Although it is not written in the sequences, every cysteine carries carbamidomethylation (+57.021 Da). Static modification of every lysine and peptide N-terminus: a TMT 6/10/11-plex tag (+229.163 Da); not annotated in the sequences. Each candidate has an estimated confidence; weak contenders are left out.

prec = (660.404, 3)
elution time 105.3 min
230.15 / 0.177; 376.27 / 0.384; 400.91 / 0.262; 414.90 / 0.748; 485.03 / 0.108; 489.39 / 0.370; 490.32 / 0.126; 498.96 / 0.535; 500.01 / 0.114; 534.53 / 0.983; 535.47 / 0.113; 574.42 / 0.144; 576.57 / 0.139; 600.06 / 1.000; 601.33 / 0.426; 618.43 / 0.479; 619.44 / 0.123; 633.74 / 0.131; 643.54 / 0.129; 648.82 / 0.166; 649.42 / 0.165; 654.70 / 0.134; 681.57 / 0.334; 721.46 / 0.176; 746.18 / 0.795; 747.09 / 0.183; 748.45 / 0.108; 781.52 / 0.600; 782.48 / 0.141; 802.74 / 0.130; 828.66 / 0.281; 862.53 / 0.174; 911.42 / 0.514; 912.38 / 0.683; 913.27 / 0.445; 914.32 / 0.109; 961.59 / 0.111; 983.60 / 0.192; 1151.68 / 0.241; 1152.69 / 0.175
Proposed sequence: KLQPAAMYEIK
Match confidence: high, 99%
Other candidates: none close
Formula: C83[13C]12H158N17[15N]3O22S; Theoretical neutral mass: 1978.1894 Da; Explained intensity: 64%; Cleavages seen: 7 of 10; Species: Homo sapiens; Precursor neutral mass: 1978.190 Da; Stretches of unproven order: K1-Q3, P4-A5
Assignments:
- y1, 376.27
- y2, 489.39
- y3, 618.43
- y4, 781.52
- y6, 983.60
- y8, 1151.68
- y8^2, 576.57
- b3, 828.66
- b3^2, 414.90
- b5^2, 498.96
- b6^2, 534.53
- b7^2, 600.06
- b8^2, 681.57
- b9^2, 746.18
- b10^2, 802.74
- precursor-18^3, 654.70
- y2 isotope, 490.32
- y3 isotope, 619.44
- y4 isotope, 782.48
- y8 isotope, 1152.69

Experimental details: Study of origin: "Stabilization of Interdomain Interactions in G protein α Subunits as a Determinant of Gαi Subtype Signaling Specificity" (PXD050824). Sampled organism(s): Homo sapiens. The protease here was trypsin. MS/MS on Orbitrap Fusion, fragmentation by CID. Fragment tolerance: 0.5 m/z.